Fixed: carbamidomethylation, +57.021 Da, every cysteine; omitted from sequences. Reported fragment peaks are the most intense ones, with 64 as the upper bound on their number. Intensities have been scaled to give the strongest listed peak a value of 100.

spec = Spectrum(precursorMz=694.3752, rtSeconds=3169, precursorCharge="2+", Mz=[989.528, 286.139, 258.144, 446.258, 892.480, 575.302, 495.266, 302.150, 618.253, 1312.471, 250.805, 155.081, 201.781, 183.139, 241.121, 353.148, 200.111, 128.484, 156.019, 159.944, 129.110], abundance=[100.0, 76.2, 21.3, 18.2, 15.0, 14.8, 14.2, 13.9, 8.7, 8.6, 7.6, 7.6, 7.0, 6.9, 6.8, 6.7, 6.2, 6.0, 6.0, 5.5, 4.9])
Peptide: DGLIPGFIEGIEK
Probability correct: 90%
Modifications: none
Precursor mass error: -2.6 ppm
Backbone bonds with an ion: 5 of 12
Protein's organism: Flavobacterium johnsoniae
Measured neutral mass: 1386.736 Da
Peak identities: y4 (446.26), y5 (575.30), y8 (892.48), y9 (989.53), y9^2+ (495.27), b3 (286.14), a3 (258.14), int. PG (155.08), int. PGF (302.15)

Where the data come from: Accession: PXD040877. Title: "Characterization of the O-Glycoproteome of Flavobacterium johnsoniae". Source organism: Flavobacterium johnsoniae UW101. Sample details: strain: UW101; extract: SDS-PAGE gel bands, trypsin digest. Enzyme: trypsin. Instrument | Orbitrap Fusion Lumos.